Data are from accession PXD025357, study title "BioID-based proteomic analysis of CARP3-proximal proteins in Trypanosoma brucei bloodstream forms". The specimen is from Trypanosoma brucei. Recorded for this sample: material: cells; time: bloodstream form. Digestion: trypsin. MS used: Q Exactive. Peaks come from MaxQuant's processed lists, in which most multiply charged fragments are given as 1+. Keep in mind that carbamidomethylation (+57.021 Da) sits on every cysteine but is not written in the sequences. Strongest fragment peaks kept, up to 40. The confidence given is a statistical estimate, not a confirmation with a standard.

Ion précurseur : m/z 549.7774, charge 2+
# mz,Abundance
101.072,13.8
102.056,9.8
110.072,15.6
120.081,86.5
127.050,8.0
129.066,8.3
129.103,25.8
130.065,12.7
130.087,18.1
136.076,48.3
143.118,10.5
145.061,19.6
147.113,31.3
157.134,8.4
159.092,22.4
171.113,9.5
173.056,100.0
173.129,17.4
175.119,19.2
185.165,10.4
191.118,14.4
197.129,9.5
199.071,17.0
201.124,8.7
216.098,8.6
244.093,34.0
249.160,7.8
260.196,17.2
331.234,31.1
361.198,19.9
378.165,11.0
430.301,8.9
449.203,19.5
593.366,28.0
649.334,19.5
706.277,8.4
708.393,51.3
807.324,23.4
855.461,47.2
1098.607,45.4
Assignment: DGAFDYVALK
Confidence: 0.99
Other candidates: none
Molecular formula: C51H75N11O16; Error: +0.8 ppm; Cleavages seen: 8 of 9; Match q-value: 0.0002; Order taken from the database: D1-G2
Annotated peaks:
b2: 173.06
imm. F: 120.08
y6: 708.39
imm. Y: 136.08
y7: 855.46
b3: 244.09
y1: 147.11
y3: 331.23
y5: 593.37
y1-18: 129.10
a2: 145.06
int. DYVA: 449.20
y1-17: 130.09
y2: 260.20
int. GA-28: 101.07
int. DYV: 378.17
int. VA-28: 143.12
int. VA: 171.11
y4: 430.30
a3: 216.10
int. GA: 129.07